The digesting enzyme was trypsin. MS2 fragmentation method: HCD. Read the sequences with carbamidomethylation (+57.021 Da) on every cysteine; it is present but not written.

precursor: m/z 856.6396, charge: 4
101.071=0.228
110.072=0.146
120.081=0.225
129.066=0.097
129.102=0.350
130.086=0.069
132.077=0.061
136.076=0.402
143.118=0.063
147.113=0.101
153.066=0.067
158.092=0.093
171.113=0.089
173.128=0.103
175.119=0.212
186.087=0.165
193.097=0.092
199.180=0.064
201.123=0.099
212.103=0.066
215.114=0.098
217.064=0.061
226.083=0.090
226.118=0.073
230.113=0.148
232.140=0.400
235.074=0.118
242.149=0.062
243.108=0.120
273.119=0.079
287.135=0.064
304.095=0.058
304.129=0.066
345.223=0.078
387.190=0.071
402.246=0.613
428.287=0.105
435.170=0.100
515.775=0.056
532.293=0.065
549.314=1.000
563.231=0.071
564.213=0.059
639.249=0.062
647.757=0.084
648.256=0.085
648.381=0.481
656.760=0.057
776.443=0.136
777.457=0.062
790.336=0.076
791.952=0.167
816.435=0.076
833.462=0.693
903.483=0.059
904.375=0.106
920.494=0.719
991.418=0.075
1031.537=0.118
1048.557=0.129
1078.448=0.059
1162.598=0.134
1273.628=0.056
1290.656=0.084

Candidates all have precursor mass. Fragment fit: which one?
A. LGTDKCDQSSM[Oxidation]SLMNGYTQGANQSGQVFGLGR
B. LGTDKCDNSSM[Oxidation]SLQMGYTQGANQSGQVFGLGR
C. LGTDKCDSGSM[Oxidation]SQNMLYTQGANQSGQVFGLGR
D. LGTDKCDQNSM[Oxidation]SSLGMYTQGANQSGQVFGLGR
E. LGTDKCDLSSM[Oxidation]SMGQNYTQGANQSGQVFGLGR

Candidate B. The counts of b and y ions that match are 15 for A, 19 for B, 15 for C, 15 for D and 15 for E.

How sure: fairly high, 85%
Also possible: LGTDKCDNSSMSLQM[Oxidation]GYTQGANQSGQVFGLGR (very low, 10%)
Annotated peaks, taking the likeliest candidate: 101.07 -> immonium Q, 120.08 -> immonium F, 129.07 -> internal GA, 136.08 -> immonium Y, 143.12 -> a2, 158.09 -> y1-NH3, 171.11 -> b2, 173.13 -> internal SL-CO, 175.12 -> y1, 186.09 -> internal QG, 201.12 -> internal SL, 212.10 -> internal TQ-H2O, 215.11 -> y2-NH3, 217.06 -> internal SM[Oxidation]-H2O, 230.11 -> internal TQ, 232.14 -> y2, 235.07 -> internal SM[Oxidation], 242.15 -> internal LQ, 243.11 -> internal NQ, 273.12 -> internal QSG, 287.14 -> internal TQG, 345.22 -> y3, 387.19 -> b4, 402.25 -> y4, 515.78 -> y10-H2O++, 532.29 -> y5-NH3, 549.31 -> y5, 647.76 -> b12-H2O++, 648.26 -> b12-H2O++ M+1, 648.38 -> y6, 656.76 -> b12++, 776.44 -> y7, 790.34 -> b7, 816.44 -> y8-NH3, 833.46 -> y8, 904.38 -> b8, 920.49 -> y9, 991.42 -> b9, 1031.54 -> y10-NH3, 1048.56 -> y10, 1078.45 -> b10, 1162.60 -> y11, 1273.63 -> y13-NH3, 1290.66 -> y13